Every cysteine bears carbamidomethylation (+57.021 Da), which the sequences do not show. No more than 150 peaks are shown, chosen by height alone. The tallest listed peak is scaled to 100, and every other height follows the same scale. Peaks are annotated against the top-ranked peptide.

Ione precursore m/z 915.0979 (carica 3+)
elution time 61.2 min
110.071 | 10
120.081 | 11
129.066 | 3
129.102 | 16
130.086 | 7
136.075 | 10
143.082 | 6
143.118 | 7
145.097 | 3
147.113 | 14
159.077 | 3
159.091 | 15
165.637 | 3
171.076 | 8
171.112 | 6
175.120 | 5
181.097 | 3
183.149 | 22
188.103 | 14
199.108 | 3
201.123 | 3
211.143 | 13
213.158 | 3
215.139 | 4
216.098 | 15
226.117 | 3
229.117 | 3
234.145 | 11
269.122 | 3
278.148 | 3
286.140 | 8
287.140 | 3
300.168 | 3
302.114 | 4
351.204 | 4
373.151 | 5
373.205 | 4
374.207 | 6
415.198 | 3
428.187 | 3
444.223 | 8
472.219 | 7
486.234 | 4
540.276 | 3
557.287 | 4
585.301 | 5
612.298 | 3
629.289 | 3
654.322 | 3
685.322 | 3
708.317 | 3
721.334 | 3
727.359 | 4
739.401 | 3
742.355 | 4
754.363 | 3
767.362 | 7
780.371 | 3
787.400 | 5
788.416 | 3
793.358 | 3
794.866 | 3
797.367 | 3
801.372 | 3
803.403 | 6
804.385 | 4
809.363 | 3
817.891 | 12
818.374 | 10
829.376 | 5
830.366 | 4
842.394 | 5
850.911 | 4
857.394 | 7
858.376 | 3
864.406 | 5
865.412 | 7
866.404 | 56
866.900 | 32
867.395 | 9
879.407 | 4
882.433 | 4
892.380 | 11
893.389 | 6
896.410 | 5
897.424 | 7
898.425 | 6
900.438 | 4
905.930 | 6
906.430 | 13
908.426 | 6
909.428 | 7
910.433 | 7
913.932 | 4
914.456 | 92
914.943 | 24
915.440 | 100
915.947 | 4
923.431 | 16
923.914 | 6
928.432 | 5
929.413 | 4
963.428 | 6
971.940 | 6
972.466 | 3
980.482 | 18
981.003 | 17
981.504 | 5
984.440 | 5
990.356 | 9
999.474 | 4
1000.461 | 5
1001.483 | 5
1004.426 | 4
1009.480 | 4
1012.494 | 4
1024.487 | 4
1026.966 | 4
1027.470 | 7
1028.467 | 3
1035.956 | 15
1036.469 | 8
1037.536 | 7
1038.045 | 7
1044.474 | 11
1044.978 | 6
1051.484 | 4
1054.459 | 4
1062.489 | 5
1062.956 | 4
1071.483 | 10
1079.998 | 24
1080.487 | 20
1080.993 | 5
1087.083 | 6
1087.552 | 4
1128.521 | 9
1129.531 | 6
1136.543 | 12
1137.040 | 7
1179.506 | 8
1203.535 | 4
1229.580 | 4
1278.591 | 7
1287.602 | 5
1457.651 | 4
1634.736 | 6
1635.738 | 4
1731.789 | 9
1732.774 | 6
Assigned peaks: [(147.11, "y1 +K"), (234.15, "y2 +S"), (708.32, "y6"), (864.41, "y7 +R"), (1179.51, "y9 +WE"), (1278.59, "y10 +V"), (1634.74, "y13 +PQM"), (817.89, "y13^2"), (1731.79, "y14 +P"), (866.40, "y14^2"), (923.43, "y15^2 +N"), (1044.47, "y17^2 +QN"), (1080.00, "y18^2 +A"), (1136.54, "y19^2 +L"), (1229.58, "y20^2 +W"), (171.11, "b2 +VA"), (286.14, "b3 +D"), (472.22, "b4 +W"), (585.30, "b5 +L"), (1012.49, "b9"), (129.10, "y1-H2O"), (130.09, "y1-NH3"), (809.36, "y13-NH3^2"), (857.39, "y14-H2O^2"), (971.94, "y16-NH3^2"), (1035.96, "y17-NH3^2"), (1071.48, "y18-NH3^2"), (767.36, "b7-NH3"), (1009.48, "b17-H2O^2"), (143.12, "a2"), (444.22, "a4"), (909.43, "precursor-NH3^3"), (373.15, "int. ADW"), (415.20, "int. DWL"), (428.19, "int. AQNN"), (486.23, "int. ADWL"), (159.09, "imm W"), (866.90, "y14^2 isotope"), (867.40, "y14^2 2nd isotope"), (1044.98, "y17^2 isotope"), (1137.04, "y19^2 isotope"), (1635.74, "y13 isotope")]
What it could be:
* VADWLAQNNPPQMVWERTEEDSK (0.99)
PTMs: none | Monoisotopic mass: 2742.2708 Da | Precursor error: +0.4 ppm | Matched intensity: 34% | From protein: Centrosomal protein of 170 kDa (Cep170, Q6A065) | Residues: 332-354 | Species: Mus musculus | Order taken from the database: V1-A2, Q7-N8, P11-M13, W15-E16, T18-D21

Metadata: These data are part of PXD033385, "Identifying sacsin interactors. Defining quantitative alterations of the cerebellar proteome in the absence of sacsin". Organisms in this study: Homo sapiens and Mus musculus. Conditions of this sample: strain: C57BL/6; material: cerebellum; genotype: Sacs knockout; extract: whole tissue lysate (8 M urea); method: Orbitrap Exploris 480. The peptides come from proteins digested with trypsin. Fragmentation by HCD.